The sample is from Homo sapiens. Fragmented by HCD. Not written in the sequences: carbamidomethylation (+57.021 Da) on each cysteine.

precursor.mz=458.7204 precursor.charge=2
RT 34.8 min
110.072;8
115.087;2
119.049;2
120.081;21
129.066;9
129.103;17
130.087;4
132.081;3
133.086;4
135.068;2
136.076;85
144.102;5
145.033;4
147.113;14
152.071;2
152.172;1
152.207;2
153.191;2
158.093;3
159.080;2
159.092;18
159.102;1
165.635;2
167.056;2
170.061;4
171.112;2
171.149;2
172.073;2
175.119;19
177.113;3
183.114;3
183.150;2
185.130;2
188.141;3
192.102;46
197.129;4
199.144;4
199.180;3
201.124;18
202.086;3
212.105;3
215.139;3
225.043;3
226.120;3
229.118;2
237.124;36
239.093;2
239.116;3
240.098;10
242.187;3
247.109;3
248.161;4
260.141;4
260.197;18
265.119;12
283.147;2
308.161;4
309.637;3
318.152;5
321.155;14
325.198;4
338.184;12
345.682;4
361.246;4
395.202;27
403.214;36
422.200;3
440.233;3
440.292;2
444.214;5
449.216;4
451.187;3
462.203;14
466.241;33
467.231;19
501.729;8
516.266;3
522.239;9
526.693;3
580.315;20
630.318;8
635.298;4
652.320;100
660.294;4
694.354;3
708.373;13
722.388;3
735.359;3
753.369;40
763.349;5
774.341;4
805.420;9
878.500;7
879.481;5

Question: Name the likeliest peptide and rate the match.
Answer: YTWQYR
Probability: 0.99
Other contenders: none

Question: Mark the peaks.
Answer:
ion	m/z
imm. Y	136.08
y1-NH3+	158.09
imm. W	159.09
y1+	175.12
a2+	237.12
b2-H2O+	247.11
b2+	265.12
y4-NH3++	318.15
y2-NH3+	321.16
y2+	338.18
y3-NH3+	449.22
y3+	466.24
y4-NH3+	635.30
y4+	652.32
y5-H2O+	735.36
y5+	753.37